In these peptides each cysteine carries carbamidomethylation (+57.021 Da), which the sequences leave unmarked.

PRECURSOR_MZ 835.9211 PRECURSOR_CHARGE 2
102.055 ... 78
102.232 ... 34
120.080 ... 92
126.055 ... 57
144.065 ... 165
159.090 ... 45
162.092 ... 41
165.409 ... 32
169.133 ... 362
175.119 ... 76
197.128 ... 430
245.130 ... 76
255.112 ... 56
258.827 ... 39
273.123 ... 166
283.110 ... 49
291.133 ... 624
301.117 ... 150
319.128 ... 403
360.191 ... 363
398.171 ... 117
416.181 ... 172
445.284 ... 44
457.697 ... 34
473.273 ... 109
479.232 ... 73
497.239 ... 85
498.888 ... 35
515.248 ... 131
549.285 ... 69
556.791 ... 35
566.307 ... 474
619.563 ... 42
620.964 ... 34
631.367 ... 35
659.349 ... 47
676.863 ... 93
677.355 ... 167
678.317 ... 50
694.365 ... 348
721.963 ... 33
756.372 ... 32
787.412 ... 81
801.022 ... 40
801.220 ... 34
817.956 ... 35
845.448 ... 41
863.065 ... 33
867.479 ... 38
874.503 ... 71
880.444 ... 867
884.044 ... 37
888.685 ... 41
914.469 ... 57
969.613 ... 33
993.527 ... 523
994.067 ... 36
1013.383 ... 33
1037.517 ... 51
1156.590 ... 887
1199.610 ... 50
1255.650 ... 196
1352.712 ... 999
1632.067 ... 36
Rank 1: [Acetyl]-EFPVYLWQPFFR
How sure: 0.99
Modified residues: acetylation on the N-terminus
Chemical formula: C86H111N17O18
Precursor error: -1.0 ppm
Matched intensity: 83%
Residues whose order the peaks leave open: E1-F2, P9-F11
Identified fragments: 102.055 imm(E); 120.080 imm(F); 144.065 a1; 159.090 imm(W); 169.133 internal PV-CO; 175.119 y1; 197.128 internal PV; 245.130 internal FP; 291.133 a2; 301.117 b2-H2O; 319.128 b2; 360.191 internal PVY; 398.171 b3-H2O; 416.181 b3; 473.273 internal PVYL; 497.239 b4-H2O; 515.248 b4; 549.285 y4-NH3; 566.307 y4; 659.349 internal PVYLW; 676.863 y10++; 678.317 b5; 694.365 y5; 787.412 internal PVYLWQ; 880.444 y6; 993.527 y7; 1156.590 y8; 1255.650 y9; 1352.712 y10

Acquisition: The biological material was derived from Homo sapiens. Protease used: trypsin. Fragmentation technique: HCD.